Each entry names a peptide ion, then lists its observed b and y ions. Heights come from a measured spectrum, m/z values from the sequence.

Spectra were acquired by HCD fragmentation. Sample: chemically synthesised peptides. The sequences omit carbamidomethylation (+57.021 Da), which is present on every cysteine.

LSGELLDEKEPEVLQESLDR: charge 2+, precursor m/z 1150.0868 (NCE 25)
{1185.6110, 100} (y10)
{1114.5626, 57} (b10)
{1314.6536, 43} (y11)
{728.3825, 29} (b7)
{1571.7911, 29} (y13)
{175.1190, 14} (y1)
{500.2715, 14} (b5)
{956.9968, 14} (y16 2+)
{1442.7485, 14} (y12)
{1686.8181, 14} (y14)

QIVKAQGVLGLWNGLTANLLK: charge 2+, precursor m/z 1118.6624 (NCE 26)
{1299.7419, 100} (y12)
{1129.6365, 82} (y10)
{1412.8260, 80} (y13)
{948.5569, 76} (y18 2+)
{998.0911, 68} (y19 2+)
{1568.9159, 62} (y15)
{937.5829, 49} (b9)
{824.4988, 47} (b8)
{1768.0116, 44} (y17)
{668.4090, 38} (b6)
{341.2183, 36} (b3)
{1107.6885, 36} (b11)
{540.3504, 31} (b5)
{943.5571, 30} (y9)
{1242.7205, 29} (y11)
{1696.9745, 28} (y16)
{659.4086, 26} (y6)
{989.0676, 25} (b19 2+)
{829.5142, 24} (y8)
{242.1499, 22} (b2)
{487.3239, 20} (y4)
{469.3133, 18} (b4)
{1045.6096, 17} (b20 2+)
{1511.8944, 17} (y14)
{373.2809, 15} (y3)
{1293.7678, 15} (b12)
{260.1969, 13} (y2)
{558.3610, 13} (y5)
{1577.9163, 13} (b15)
{1750.0010, 13} (b17)
{1896.1066, 11} (y18)
{994.6044, 10} (b10)
{932.5256, 9} (b18 2+)
{725.4304, 8} (b7)
{772.4927, 8} (y7)
{1995.1749, 8} (y19)

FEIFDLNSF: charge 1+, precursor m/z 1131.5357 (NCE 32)
{277.1183, 100} (b2)
{390.2024, 27} (b3)
{652.2977, 8} (b5)
{253.1183, 4} (y2)
{367.1612, 2} (y3)
{537.2708, 2} (b4)
{166.0863, 1} (y1)

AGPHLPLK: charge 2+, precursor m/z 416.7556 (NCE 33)
{147.1128, 100} (y1)
{476.2616, 98} (b5)
{357.2496, 75} (y3)
{352.7263, 67} (y6 2+)
{381.2371, 55} (y7 2+)
{470.3337, 42} (y4)
{363.1775, 38} (b4)
{304.2000, 33} (y5 2+)
{573.3143, 33} (b6)
{607.3926, 27} (y5)
{686.3984, 22} (b7)
{260.1969, 19} (y2)
{129.0659, 13} (b2)
{704.4454, 10} (y6)
{226.1186, 9} (b3)
{287.1608, 8} (b6 2+)
{761.4669, 7} (y7)
{238.6344, 3} (b5 2+)

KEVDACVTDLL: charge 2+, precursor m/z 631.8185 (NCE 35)
{1018.4510, 100} (b9)
{703.3079, 67} (b6)
{802.3763, 28} (b7)
{245.1860, 27} (y2)
{132.1019, 26} (y1)
{543.2773, 23} (b5)
{472.2402, 18} (b4)
{357.2133, 16} (b3)
{352.1576, 11} (b6 2+)
{452.2157, 11} (b8 2+)
{903.4241, 11} (b8)
{1131.5350, 10} (b10)
{258.1448, 7} (b2)
{401.6918, 3} (b7 2+)
{272.1423, 2} (b5 2+)
{509.7291, 2} (b9 2+)

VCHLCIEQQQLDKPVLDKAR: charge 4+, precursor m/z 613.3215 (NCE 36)
{798.4832, 100} (y7)
{670.2800, 37} (b5)
{374.2510, 35} (y3)
{397.1653, 25} (b3)
{602.3621, 25} (y5)
{489.2780, 20} (y4)
{510.2493, 18} (b4)
{399.7452, 16} (y7 2+)
{463.7927, 16} (y8 2+)
{783.3640, 16} (b6)
{912.4066, 16} (b7)
{926.5782, 16} (y8)
{701.4304, 12} (y6)
{175.1190, 11} (y1)
{1041.6051, 11} (y9)
{577.8482, 8} (y10 2+)
{335.6436, 7} (b5 2+)
{641.8775, 6} (y11 2+)
{246.1561, 5} (y2)
{521.3062, 5} (y9 2+)
{1040.4652, 5} (b8)
{1154.6892, 5} (y10)
{456.7069, 4} (b7 2+)
{520.7363, 3} (b8 2+)
{705.9068, 3} (y12 2+)
{834.4574, 3} (y14 2+)
{260.1064, 2} (b2)
{301.6847, 2} (y5 2+)
{392.1856, 2} (b6 2+)
{731.0599, 2} (y18 3+)
{769.9361, 2} (y13 2+)
{1168.5238, 2} (b9)
{890.9995, 1} (y15 2+)
{1282.7478, 1} (y11)

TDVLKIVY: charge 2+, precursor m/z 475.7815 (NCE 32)
{182.0812, 100} (y1)
{217.0819, 91} (b2)
{670.4134, 46} (b6)
{316.1503, 38} (b3)
{635.4127, 29} (y5)
{522.3286, 26} (y4)
{769.4818, 24} (b7)
{429.2344, 22} (b4)
{734.4811, 14} (y6)
{281.1496, 13} (y2)
{557.3293, 12} (b5)
{849.5081, 6} (y7)
{394.2336, 3} (y3)

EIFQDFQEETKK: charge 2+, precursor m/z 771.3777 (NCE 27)
{650.3144, 100} (y10 2+)
{243.1339, 35} (b2)
{1024.4945, 32} (y8)
{1299.6216, 22} (y10)
{909.4677, 19} (y7)
{1152.5531, 18} (y9)
{633.2878, 12} (b5)
{376.2554, 11} (y3)
{576.7802, 11} (y9 2+)
{634.3406, 10} (y5)
{147.1128, 9} (y1)
{706.8564, 9} (y11 2+)
{390.2024, 7} (b3)
{505.2980, 7} (y4)
{275.2078, 6} (y2)
{518.2609, 3} (b4)
{780.3563, 2} (b6)
{455.2375, 1} (y7 2+)
{512.7509, 1} (y8 2+)
{1166.5000, 1} (b9)

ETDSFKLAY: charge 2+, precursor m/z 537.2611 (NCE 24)
{182.0812, 100} (y1)
{253.1183, 36} (y2)
{843.4247, 33} (y7)
{494.2973, 26} (y4)
{641.3657, 22} (y5)
{892.4411, 19} (b8)
{728.3978, 17} (y6)
{231.0975, 14} (b2)
{821.4039, 8} (b7)
{366.2024, 4} (y3)
{422.2160, 3} (y7 2+)
{446.7242, 3} (b8 2+)
{472.7398, 3} (y8 2+)
{944.4724, 3} (y8)
{346.1245, 2} (b3)
{433.1565, 2} (b4)
{708.3199, 2} (b6)
{364.7025, 1} (y6 2+)
{580.2249, 1} (b5)

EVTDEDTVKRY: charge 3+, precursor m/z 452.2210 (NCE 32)
{513.2485, 100} (y8 2+)
{563.7724, 89} (y9 2+)
{455.7351, 49} (y7 2+)
{781.4203, 35} (y6)
{466.2773, 33} (y3)
{666.3933, 30} (y5)
{391.2138, 22} (y6 2+)
{565.3456, 21} (y4)
{910.4629, 21} (y7)
{338.1823, 16} (y2)
{333.7003, 15} (y5 2+)
{1025.4899, 7} (y8)
{182.0812, 6} (y1)
{229.1183, 4} (b2)
{283.1765, 2} (y4 2+)
{613.3066, 2} (y10 2+)

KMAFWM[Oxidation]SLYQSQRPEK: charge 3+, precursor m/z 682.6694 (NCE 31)
{744.3999, 100} (y6)
{872.4584, 76} (y7)
{1035.5217, 76} (y8)
{147.1128, 44} (y1)
{898.3950, 33} (b7)
{373.2082, 31} (y3)
{893.9327, 31} (y14 2+)
{1235.6378, 27} (y10)
{664.3276, 25} (b5)
{959.4529, 24} (y15 2+)
{518.2645, 20} (y8 2+)
{784.8799, 20} (y12 2+)
{529.3093, 16} (y4)
{657.3679, 16} (y5)
{1011.4791, 16} (b8)
{478.2483, 15} (b4)
{331.1798, 13} (b3)
{406.1851, 13} (b6 2+)
{618.3226, 13} (y10 2+)
{858.4141, 13} (y13 2+)
{691.8403, 11} (y11 2+)
{811.3630, 11} (b6)
{837.4000, 11} (b13 2+)
{260.1427, 9} (b2)
{1148.6058, 9} (y9)
{372.7036, 7} (y6 2+)
{1174.5424, 7} (b9)
{329.1876, 5} (y5 2+)
{449.7011, 5} (b7 2+)
{332.6674, 4} (b5 2+)
{436.7329, 4} (y7 2+)
{506.2432, 4} (b8 2+)
{574.8066, 4} (y9 2+)
{885.9263, 4} (b14 2+)
{950.4476, 4} (b15 2+)
{187.1077, 2} (y3 2+)

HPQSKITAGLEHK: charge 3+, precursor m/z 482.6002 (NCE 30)
{755.4046, 100} (y7)
{583.3198, 74} (y5)
{654.3569, 72} (y6)
{654.8671, 68} (y12 2+)
{284.1717, 50} (y2)
{235.1190, 49} (b2)
{147.1128, 46} (y1)
{578.3045, 28} (b5)
{346.1979, 26} (b6 2+)
{378.2060, 19} (y7 2+)
{650.3439, 19} (b12 2+)
{868.4887, 19} (y8)
{396.7218, 16} (b7 2+)
{581.8144, 15} (b11 2+)
{413.2143, 13} (y3)
{1083.6157, 13} (y10)
{450.2096, 10} (b4)
{327.6821, 4} (y6 2+)
{363.1775, 4} (b3)
{542.3115, 4} (y10 2+)
{691.3886, 4} (b6)
{207.1108, 3} (y3 2+)
{289.6559, 3} (b5 2+)
{434.7480, 3} (y8 2+)
{1162.6215, 3} (b11)